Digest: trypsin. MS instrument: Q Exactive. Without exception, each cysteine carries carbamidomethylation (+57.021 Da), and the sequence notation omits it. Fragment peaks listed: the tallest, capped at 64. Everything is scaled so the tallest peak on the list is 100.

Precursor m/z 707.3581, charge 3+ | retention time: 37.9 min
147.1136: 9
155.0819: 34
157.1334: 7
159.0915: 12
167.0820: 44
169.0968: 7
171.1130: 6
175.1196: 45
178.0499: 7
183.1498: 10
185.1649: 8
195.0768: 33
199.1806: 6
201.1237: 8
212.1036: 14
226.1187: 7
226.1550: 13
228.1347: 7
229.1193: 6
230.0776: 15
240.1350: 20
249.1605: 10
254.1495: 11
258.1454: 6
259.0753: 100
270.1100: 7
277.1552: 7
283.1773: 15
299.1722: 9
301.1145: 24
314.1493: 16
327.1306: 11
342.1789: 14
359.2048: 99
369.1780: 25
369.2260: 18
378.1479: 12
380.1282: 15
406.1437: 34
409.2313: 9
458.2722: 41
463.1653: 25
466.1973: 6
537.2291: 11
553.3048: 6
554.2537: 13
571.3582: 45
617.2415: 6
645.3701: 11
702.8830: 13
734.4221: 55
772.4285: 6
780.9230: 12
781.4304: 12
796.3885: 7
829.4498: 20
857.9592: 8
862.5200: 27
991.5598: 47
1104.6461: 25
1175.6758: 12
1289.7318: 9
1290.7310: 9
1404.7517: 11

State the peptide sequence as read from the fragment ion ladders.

Charge 3+ and m/z 707.3581 put the neutral mass of the precursor at 2119.052 Da.

Stepping through the y ions from the C-terminus, beginning from water plus a proton (19.018):
y1 175.1196: +156.1018 = R
y3 359.2048: +184.0852 = a gap, perhaps P + S
y4 458.2722: +99.0674 = V
y5 571.3582: +113.0860 = L/I
y6 734.4221: +163.0639 = Y
y7 862.5200: +128.0979 = K
y8 991.5598: +129.0398 = E
y9 1104.6461: +113.0863 = L/I
y10 1175.6758: +71.0297 = A
y11 1289.7318: +114.0560 = N
y12 1404.7517: +115.0199 = D
Subtracting the last y ion from MH+: 715.31 = a gap (residues unknown)

b series, reading in from the N-terminus, initial value a proton (1.007):
b2 259.0753: +258.0680 = a mass that would fit E + E
b3 406.1437: +147.0684 = F
b4 463.1653: +57.0216 = G
b6 617.2415: +154.0762 = a gap, perhaps G + P

b 617.2415 plus y 1404.7517 differs from the neutral mass plus two protons by 99.07 = V

These singly charged ions give only part of the sequence: <258.0680>FG<154.0762>VDNALEKYLV<184.0852>R. L stands for leucine or isoleucine, which have the same mass.

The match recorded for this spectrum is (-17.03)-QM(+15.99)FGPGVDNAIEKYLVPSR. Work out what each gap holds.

258.0680 = (-17.03)-QM(+15.99) (calculated 258.067)
154.0762 = PG (calculated 154.074)
184.0852 = PS (calculated 184.085)
The peptide's calculated mass is 2119.041 Da.

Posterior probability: 0.99
Fragment annotation:
  155.0819 int GP
  175.1196 y1
  195.0768 b2-CH4SO
  212.1036 int GPG
  230.0776 int DN
  240.1350 int EK-H2O
  249.1605 int YL-CO
  254.1495 int PGV
  258.1454 int EK
  259.0753 b2
  277.1552 int YL
  299.1722 int NAI
  301.1145 int DNA
  342.1789 y3-NH3
  359.2048 y3
  369.1780 int PGVD
  378.1479 a3
  406.1437 b3
  458.2722 y4
  463.1653 b4
  571.3582 y5
  617.2415 b6
  645.3701 y11++
  702.8830 y12++
  734.4221 y6
  780.9230 y14++
  781.4304 y14++ 13C
  829.4498 y15++
  857.9592 y16++
  862.5200 y7
  991.5598 y8
  1104.6461 y9
  1175.6758 y10
  1289.7318 y11
  1290.7310 y11 13C
  1404.7517 y12